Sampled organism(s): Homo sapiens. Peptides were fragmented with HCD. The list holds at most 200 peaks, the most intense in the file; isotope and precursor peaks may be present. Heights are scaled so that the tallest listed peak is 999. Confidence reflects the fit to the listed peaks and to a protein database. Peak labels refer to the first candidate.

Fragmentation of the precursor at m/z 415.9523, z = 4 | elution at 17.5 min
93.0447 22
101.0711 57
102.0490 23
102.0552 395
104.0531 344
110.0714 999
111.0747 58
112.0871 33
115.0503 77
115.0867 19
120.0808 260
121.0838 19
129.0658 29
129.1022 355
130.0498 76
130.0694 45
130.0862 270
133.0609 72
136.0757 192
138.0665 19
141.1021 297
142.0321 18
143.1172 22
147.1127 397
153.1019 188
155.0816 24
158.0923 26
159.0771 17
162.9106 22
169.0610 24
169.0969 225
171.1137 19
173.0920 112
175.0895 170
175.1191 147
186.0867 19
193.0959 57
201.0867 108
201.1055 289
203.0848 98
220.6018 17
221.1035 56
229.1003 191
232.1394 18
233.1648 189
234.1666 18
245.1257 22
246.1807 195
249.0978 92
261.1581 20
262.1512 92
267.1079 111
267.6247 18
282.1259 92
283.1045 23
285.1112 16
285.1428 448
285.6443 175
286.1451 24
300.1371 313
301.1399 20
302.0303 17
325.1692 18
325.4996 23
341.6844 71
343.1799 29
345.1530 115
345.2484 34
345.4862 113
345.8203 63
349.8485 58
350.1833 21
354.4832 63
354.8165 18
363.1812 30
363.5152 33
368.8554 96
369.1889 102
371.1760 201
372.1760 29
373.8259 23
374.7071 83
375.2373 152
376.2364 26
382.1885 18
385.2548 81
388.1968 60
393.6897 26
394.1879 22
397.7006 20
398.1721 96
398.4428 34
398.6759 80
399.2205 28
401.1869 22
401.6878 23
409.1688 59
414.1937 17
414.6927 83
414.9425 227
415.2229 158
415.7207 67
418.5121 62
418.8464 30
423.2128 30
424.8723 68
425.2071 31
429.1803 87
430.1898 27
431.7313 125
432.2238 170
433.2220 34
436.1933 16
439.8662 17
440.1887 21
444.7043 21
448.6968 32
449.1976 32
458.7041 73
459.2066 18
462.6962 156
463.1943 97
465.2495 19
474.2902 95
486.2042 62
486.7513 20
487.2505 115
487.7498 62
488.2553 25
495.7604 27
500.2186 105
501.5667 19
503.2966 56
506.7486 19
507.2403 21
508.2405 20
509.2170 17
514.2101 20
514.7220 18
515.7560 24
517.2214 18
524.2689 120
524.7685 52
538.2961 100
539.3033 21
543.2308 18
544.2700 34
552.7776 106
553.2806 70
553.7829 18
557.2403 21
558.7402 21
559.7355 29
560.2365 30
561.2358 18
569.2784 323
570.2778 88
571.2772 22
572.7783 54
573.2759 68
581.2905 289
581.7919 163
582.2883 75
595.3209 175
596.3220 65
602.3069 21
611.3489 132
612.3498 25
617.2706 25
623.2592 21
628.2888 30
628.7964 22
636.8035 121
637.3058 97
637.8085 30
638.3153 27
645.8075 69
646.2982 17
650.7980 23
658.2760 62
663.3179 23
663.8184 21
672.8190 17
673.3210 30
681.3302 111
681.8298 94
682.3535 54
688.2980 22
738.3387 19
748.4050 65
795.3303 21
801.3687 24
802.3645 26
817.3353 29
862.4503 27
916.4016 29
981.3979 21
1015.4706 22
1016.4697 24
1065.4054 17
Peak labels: y1 +K (147.1127) | y2 +V (246.1807) | y3 +V (345.2484) | y4 +E (474.2902) | y5 +H (611.3489) | y6 +H (748.4050) | y6++ (374.7071) | y7 +N (862.4503) | y7++ (431.7313) | y8++ +Q (495.7604) | y9++ +G (524.2689) | y9+++ (349.8485) | y10++ +G (552.7776) | y10+++ (368.8554) | y11++ +G (581.2905) | y12++ +E (645.8075) | y13++ +A (681.3302) | b2 +AP (169.0969) | b3 +M (300.1371) | b4 +A (371.1760) | b5 +E (500.2186) | b6 +G (557.2403) | y1-H2O (129.1022) | y1-NH3 (130.0862) | y7-NH3++ (423.2128) | y8-H2O++ (486.7513) | y8-NH3++ (487.2505) | y9-NH3++ (515.7560) | y10-NH3++ (544.2700) | y11-NH3++ (572.7783) | y12-H2O++ (636.8035) | y13-NH3++ (672.8190) | y14-NH3++ (738.3387) | b3-H2O (282.1259) | a2 (141.1021) | a4 (343.1799) | internal GG (115.0503) | internal GQ-CO (158.0923) | internal AE-CO (173.0920) | internal MA-CO (175.0895) | internal GQ (186.0867) | internal AE (201.0867) | internal PM-CO (201.1055) | internal MA (203.0848) | internal PM (229.1003) | internal HE-H2O (249.0978) | internal HE (267.1079) | internal PMAE (429.1803) | internal PMAEG (486.2042) | imm. Q (101.0711) | imm. E (102.0552) | imm. M (104.0531) | imm. H (110.0714) | imm. H 13C (111.0747) | b3 13C (301.1399) | y9+++ 13C (350.1833) | y10+++ 13C (369.1889) | b4 13C (372.1760) | y8-NH3++ 13C (487.7498) | y8-NH3++ 13C2 (488.2553) | y9++ 13C (524.7685) | y10++ 13C (553.2806) | y10++ 13C2 (553.7829) | y11-NH3++ 13C (573.2759) | y11++ 13C (581.7919) | y11++ 13C2 (582.2883) | y5 13C (612.3498) | y12-H2O++ 13C (637.3058) | y12-H2O++ 13C2 (637.8085) | y12-H2O++ 13C3 (638.3153) | y13++ 13C (681.8298)
Rank 1: APMAEGGGQNHHEVVK (99%)
Share of listed intensity explained: 55%
Bond coverage: 14 of 15
Organism: Homo sapiens
Neutral mass: 1659.780 Da
Residues whose order the peaks leave open: A1-P2